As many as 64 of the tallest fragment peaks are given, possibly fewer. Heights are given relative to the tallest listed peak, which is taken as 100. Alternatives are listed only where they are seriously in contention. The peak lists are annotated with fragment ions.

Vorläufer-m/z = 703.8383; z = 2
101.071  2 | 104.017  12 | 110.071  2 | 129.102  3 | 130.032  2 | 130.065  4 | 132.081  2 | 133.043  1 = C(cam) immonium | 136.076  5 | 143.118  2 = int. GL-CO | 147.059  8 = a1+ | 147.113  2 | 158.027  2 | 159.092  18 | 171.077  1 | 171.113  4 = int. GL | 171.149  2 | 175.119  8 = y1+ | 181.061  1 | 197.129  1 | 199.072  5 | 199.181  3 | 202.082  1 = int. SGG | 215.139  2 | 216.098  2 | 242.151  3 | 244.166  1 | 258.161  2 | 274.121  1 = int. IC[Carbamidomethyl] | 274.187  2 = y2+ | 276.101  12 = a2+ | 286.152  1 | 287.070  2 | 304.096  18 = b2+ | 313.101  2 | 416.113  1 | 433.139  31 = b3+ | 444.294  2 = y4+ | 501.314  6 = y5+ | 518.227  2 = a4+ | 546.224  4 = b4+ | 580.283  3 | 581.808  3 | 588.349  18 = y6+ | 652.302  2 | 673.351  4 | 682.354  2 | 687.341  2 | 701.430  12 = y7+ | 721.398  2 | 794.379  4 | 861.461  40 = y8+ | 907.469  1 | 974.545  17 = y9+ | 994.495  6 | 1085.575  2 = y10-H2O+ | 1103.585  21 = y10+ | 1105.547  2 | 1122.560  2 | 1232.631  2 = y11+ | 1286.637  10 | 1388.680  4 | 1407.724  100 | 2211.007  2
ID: C[Propionamide]EEIC[Carbamidomethyl]LSGGLVR
Conf.: highly likely
Modifications: propionamide on C1 and carbamidomethylation on C5
Error: -5.2 ppm
Bond coverage: 10 of 11
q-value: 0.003
Stretches of unproven order: G9-L10

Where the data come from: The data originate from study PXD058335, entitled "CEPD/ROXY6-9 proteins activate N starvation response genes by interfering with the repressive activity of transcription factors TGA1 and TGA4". Organism(s): Arabidopsis thaliana. Sample details: strain: Col-0; material: root; treatment: biotin 150 µM, 1 h; extract: streptavidin pull-down of biotinylated proteins. Proteins were proteolysed with trypsin. What were the spectra measured on? Q Exactive HF. The software merged each recognised isotope cluster into one peak at charge 1.